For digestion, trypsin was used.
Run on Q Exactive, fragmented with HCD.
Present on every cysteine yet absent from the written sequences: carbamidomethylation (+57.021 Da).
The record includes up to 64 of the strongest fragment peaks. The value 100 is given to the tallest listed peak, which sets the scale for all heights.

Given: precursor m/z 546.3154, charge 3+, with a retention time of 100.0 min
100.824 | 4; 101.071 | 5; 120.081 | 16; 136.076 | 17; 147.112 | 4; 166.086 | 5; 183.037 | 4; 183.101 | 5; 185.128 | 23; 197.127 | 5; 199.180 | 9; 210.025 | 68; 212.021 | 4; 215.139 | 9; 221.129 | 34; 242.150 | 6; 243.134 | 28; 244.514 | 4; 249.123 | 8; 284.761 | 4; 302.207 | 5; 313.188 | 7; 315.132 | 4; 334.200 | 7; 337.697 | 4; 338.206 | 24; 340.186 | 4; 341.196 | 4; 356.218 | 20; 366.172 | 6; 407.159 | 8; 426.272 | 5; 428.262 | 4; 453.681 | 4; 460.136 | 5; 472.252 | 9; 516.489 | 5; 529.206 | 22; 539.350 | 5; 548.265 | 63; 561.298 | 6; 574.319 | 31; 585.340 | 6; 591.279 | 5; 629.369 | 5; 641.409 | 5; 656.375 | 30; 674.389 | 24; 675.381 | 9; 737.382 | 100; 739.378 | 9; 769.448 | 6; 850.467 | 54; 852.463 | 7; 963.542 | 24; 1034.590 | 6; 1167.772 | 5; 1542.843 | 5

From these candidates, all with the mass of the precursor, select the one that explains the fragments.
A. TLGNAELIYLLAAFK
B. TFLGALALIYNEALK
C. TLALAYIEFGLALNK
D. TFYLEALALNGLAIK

Best fit: B

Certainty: very strong, 99%
Labelled peaks:
m/z 120.081: Imm-F
m/z 136.076: Imm-Y
m/z 147.112: y1
m/z 185.128: AL internal
m/z 221.129: a2
m/z 242.150: LGA internal
m/z 249.123: b2
m/z 313.188: GALA internal
m/z 315.132: NEA internal
m/z 407.159: YNE internal
m/z 472.252: b5-H2O
m/z 574.319: y5
m/z 585.340: b6-H2O
m/z 629.369: y12-H2O 2+
m/z 656.375: b7-H2O
m/z 674.389: b7
m/z 737.382: y6
m/z 850.467: y7
m/z 963.542: y8
m/z 1034.590: y9